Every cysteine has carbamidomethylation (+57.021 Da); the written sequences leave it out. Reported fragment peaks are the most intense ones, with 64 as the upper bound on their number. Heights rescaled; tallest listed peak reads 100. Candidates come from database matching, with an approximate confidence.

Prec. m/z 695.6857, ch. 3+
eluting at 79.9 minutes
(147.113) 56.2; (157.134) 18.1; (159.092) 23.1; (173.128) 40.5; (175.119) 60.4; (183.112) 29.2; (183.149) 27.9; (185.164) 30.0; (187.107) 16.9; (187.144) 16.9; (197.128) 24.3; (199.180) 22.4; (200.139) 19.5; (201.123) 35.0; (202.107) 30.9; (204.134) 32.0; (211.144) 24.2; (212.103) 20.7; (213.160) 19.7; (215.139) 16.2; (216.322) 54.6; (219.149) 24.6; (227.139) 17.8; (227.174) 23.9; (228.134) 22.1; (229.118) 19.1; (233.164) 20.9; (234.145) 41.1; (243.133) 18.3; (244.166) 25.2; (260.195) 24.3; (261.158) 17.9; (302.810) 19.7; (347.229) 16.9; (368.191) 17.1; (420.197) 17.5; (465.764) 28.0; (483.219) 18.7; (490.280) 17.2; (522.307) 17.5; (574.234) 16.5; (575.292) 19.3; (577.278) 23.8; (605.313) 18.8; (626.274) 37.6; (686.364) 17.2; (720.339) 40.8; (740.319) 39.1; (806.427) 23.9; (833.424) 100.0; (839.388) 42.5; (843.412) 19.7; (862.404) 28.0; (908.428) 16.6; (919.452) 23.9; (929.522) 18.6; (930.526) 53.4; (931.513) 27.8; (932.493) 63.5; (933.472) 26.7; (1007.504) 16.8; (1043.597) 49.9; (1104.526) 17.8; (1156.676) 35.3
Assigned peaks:
147.113: y1 +K
260.195: y2 +L
605.313: y5 +DTE
720.339: y6 +D
833.424: y7 +I
932.493: y8 +V
626.274: b5
740.319: b6 +N
839.388: b7 +V
227.139: a2
ID: (+26)-VENQENVSNLVIDDTELK (0.30)
Observed mass: 2084.035 Da

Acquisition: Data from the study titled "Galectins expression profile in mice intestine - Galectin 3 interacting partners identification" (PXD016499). The sample material stems from Mus musculus. Recorded for this sample: strain: C57BL/6; material: jejunum enterocytes. Cleavage enzyme: trypsin. Fragmentation | HCD.